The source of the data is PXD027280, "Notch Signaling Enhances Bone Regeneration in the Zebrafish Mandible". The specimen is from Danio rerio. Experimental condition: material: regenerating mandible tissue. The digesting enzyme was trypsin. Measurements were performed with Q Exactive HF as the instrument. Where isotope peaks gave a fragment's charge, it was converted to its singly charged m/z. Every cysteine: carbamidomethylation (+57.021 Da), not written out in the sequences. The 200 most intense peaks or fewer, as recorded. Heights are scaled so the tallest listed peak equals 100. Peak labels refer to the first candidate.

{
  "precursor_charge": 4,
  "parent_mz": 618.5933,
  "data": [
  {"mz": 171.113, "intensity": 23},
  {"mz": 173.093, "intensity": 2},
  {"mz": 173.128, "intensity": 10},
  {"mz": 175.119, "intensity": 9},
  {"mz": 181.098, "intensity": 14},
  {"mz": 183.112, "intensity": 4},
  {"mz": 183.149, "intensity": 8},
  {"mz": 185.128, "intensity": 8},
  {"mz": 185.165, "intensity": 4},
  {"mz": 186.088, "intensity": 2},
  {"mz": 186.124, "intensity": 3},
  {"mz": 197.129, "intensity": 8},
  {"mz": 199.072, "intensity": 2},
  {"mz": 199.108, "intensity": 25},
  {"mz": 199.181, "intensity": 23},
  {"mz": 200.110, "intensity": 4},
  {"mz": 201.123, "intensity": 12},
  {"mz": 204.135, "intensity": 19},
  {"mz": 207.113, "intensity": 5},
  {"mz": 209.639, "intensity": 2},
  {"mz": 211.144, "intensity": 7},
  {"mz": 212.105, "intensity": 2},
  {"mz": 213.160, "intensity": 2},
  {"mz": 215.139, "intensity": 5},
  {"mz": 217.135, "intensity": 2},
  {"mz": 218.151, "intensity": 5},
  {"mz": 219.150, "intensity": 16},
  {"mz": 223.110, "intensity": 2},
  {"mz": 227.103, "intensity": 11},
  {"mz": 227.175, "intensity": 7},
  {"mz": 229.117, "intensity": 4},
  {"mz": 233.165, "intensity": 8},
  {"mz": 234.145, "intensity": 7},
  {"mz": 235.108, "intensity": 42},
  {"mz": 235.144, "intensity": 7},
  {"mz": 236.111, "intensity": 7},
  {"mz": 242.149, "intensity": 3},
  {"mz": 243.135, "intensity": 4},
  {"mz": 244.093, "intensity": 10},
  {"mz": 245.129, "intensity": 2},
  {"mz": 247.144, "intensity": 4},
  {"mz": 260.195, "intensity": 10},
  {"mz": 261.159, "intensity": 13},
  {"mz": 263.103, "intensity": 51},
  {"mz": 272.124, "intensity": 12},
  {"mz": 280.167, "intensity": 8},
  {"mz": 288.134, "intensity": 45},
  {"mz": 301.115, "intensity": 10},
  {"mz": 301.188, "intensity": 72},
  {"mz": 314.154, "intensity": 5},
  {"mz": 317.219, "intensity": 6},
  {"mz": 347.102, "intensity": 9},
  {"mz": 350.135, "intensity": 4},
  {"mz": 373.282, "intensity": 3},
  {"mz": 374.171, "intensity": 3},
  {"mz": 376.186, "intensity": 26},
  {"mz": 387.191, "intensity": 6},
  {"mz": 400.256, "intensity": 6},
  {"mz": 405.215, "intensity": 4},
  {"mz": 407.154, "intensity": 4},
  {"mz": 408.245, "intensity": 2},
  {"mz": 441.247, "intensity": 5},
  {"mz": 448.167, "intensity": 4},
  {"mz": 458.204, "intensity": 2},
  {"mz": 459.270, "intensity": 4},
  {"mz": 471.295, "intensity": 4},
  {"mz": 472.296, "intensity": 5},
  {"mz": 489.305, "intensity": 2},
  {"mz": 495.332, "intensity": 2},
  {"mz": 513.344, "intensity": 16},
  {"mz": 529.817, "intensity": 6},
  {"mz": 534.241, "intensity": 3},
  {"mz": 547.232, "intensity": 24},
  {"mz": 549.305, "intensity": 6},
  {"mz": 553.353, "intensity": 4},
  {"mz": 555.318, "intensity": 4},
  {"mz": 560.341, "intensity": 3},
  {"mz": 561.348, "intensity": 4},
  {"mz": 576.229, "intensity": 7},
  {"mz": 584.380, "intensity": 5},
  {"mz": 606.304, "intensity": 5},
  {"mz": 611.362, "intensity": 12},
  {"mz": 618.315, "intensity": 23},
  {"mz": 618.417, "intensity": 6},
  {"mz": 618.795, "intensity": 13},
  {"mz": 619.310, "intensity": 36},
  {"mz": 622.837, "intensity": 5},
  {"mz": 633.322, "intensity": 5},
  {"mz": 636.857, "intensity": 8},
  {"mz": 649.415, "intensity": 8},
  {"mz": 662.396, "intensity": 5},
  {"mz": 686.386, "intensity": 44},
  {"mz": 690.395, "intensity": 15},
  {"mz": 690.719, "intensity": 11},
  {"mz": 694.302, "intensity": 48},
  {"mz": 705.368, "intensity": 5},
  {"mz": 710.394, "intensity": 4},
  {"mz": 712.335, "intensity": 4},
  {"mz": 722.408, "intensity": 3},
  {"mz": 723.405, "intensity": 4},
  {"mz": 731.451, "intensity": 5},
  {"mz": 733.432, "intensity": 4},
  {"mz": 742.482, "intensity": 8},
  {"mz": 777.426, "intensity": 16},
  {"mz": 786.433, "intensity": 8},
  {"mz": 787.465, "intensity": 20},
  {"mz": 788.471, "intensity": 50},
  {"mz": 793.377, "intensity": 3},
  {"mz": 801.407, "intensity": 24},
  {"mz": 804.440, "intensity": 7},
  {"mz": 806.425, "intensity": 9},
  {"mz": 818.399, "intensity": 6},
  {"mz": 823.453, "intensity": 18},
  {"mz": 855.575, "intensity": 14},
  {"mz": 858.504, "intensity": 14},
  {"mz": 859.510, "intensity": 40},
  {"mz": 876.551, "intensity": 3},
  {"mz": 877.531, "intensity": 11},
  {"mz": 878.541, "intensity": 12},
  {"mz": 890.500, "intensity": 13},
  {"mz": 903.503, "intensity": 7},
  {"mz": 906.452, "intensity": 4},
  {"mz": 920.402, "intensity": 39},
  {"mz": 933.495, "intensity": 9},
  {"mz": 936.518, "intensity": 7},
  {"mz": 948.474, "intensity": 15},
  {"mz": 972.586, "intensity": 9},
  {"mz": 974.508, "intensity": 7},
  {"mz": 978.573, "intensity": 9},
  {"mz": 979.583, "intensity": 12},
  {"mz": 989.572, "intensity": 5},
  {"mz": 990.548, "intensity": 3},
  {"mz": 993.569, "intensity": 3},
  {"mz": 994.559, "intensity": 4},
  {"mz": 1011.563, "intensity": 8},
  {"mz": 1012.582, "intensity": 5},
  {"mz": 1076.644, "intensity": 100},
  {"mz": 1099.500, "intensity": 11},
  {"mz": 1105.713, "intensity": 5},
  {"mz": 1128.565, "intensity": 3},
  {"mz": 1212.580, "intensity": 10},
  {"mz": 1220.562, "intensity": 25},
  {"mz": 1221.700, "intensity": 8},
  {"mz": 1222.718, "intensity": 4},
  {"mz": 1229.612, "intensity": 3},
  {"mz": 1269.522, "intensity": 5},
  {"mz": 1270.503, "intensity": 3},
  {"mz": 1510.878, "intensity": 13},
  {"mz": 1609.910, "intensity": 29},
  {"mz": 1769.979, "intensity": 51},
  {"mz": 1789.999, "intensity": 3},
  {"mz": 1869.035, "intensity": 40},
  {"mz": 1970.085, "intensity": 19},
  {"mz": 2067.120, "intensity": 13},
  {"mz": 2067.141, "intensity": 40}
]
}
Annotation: 204.14 = y_2, 317.22 = y_3, 513.34 = y_5, 742.48 = y_7, 855.58 = y_8, 1105.71 = y_10, 553.35 = y_10++, 1510.88 = y_13, 1769.98 = y_15, 1869.04 = y_16, 1970.09 = y_17, 2067.14 = y_18, 405.22 = b_4, 186.12 = y_2-H2O, 690.40 = y_12-NH3++, 288.13 = b_3-H2O, 1220.56 = b_11-H2O
Putative peptide: ASFVPTVCVNYQHLITKPVLGK, 99%
Chemical formula: C114H183N29O30S | Calculated monoisotopic mass: 2470.3406 Da | Mass error: +1.4 ppm | Bonds covered: 11 of 21 | Protein match: Bifunctional glutamate/proline--tRNA ligase (eprs1, A0A8M3ARK1) | Organism: Danio rerio